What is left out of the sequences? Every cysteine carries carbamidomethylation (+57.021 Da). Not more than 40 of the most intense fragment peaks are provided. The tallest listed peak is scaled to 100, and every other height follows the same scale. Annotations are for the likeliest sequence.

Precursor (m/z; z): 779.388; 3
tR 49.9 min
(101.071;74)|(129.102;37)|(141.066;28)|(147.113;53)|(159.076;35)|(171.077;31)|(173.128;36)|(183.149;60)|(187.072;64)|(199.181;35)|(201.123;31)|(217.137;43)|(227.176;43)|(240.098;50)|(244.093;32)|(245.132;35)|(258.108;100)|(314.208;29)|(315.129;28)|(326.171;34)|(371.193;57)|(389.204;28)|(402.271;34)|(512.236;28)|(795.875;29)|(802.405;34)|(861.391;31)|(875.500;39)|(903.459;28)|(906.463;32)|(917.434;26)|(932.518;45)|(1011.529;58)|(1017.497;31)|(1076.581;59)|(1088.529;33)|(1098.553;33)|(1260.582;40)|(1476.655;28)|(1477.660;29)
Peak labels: none
Top candidate: no confident match

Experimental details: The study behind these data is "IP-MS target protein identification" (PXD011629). Sample conditions: material: SDS-PAGE gel band of immunoprecipitate; treatment: immunoprecipitation with monoclonal antibody; extract: antibody pull-down, in-gel digest. Protease: trypsin. Fragmentation | HCD.